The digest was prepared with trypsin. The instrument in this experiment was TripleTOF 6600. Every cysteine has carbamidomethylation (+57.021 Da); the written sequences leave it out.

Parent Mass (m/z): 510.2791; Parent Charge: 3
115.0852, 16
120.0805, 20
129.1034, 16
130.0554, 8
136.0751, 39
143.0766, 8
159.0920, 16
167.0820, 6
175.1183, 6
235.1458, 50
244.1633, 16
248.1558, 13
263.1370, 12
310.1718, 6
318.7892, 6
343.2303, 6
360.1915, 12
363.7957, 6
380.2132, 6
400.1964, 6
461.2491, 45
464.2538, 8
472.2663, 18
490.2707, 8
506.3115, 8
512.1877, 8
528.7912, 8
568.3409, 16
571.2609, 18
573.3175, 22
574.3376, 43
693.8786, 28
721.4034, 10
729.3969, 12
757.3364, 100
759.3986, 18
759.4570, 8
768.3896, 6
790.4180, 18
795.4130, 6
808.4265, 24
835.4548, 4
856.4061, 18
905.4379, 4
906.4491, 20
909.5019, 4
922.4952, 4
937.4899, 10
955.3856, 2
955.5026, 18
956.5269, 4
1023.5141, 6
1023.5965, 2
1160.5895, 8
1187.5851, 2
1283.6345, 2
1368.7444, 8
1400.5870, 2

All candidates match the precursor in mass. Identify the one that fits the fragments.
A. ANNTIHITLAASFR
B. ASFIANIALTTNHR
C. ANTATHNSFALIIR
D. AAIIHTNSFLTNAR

AAIIHTNSFLTNAR, candidate D.

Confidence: firm, 99%
Annotation:
a2: 115.0852
imm(F): 120.0805
y1: 175.1183
y4: 461.2491
b5: 506.3115
y5: 574.3376
y12²⁺: 693.8786
b7: 721.4034
y13²⁺: 729.3969
b8-H2O: 790.4180
b8: 808.4265
y8-NH3: 905.4379
b9-H2O: 937.4899
b9: 955.5026
y9: 1023.5141
y10: 1160.5895
y12-H2O: 1368.7444